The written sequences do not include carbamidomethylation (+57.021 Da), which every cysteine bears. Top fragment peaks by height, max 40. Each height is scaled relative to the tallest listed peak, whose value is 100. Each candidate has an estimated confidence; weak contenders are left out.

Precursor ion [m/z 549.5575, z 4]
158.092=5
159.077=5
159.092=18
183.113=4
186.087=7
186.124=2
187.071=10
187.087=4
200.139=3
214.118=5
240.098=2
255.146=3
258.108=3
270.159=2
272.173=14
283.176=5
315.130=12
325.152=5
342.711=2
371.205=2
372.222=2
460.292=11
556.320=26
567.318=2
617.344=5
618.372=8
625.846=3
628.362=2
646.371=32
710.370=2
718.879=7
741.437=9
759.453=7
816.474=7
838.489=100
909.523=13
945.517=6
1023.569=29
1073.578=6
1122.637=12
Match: KFALWLGEQVNAPGKGQVPR - 0.98
Calculated mass: 2194.2011 Da; Error: -0.1 ppm; Cleavages seen: 14 of 19; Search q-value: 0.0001; Protein match: Zinc-ribbon domain-containing protein (NVIE_022590, A0A060HSS6); Precursor neutral mass: 2194.201 Da; Residues the ladder does not order: K1-L4, G16-Q17, P19-R20
Fragment ions: y2 (272.173), y3++ (186.124), y5 (556.320), y6++ (342.711), y7 (741.437), y8 (838.489), y9 (909.523), y10 (1023.569), y11 (1122.637), y12++ (625.846), y14++ (718.879), b4 (460.292), b5 (646.371), b6 (759.453), b7 (816.474), b8 (945.517), b9 (1073.578), y1-NH3 (158.092), y2-NH3 (255.146), y12-NH3++ (617.344), y14-NH3++ (710.370), b5-H2O (628.362), a5 (618.372), int. GE-CO (159.077), int. NA (186.087), int. GE (187.071), int. VN (214.118), int. EQ-H2O (240.098), int. EQ (258.108), int. PGK (283.176), int. GEQ (315.130), int. ALW (371.205), imm(W) (159.092)

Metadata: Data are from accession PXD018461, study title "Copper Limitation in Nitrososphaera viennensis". The sample comes from Nitrososphaera viennensis EN76. Conditions of this sample: strain: EN76; material: cells; treatment: copper limitation (TETA chelator); time: 13 days; extract: TRIzol protein extract. Digestion of the proteins employed trypsin. Measured on Q Exactive Plus. The peak lists were processed by MaxQuant, which moves fragments of known charge to their 1+ m/z.